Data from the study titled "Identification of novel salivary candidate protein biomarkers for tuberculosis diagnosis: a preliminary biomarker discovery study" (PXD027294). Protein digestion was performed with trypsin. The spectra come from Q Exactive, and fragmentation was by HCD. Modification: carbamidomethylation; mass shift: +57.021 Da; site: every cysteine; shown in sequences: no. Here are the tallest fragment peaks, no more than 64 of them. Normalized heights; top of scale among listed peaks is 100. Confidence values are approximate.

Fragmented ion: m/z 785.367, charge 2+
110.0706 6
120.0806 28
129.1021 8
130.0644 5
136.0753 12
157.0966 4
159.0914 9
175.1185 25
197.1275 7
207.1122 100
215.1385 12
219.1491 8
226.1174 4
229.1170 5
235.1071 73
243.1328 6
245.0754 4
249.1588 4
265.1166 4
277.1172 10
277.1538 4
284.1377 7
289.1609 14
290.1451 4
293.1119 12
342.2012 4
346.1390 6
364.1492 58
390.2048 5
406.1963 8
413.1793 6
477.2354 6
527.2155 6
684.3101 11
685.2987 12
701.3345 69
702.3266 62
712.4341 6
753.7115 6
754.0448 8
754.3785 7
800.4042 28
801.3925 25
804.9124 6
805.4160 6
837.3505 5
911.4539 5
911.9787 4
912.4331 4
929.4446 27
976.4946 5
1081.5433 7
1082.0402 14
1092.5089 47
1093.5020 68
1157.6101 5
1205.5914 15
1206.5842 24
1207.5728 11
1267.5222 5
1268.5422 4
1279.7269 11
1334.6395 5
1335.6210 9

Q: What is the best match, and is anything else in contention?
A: SFEIYEVPWEDR
ID confidence: 99%
Runners-up: none

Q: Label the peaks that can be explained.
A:
mz,ion
175.1185,y1
290.1451,y2
702.3266,y5
801.3925,y6
1093.5020,y8
1206.5842,y9
1335.6210,y10
235.1071,b2
364.1492,b3
477.2354,b4
684.3101,y5-H2O
685.2987,y5-NH3
912.4331,y7-H2O
346.1390,b3-H2O
207.1122,a2
197.1275,internal-VP
215.1385,internal-EI-CO
229.1170,internal-EV
243.1328,internal-EI
245.0754,internal-ED
249.1588,internal-IY-CO
265.1166,internal-YE-CO
277.1172,internal-FE
277.1538,internal-IY
284.1377,internal-PW
293.1119,internal-YE
390.2048,internal-FEI
406.1963,internal-EIY
413.1793,internal-PWE
120.0806,imm. F
136.0753,imm. Y
159.0914,imm. W

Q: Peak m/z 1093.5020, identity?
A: Ion: y8. m/z: 1093.5020. Corresponds to the last 8 residues (YEVPWEDR), charge 1+.

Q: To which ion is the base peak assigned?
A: m/z 207.1122 is identified as a2, representing the first 2 residues (SF), charge 1+, minus CO.

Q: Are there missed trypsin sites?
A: Zero missed sites.

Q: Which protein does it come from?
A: Cystatin-S (CST4, P01036), residues 119 to 130.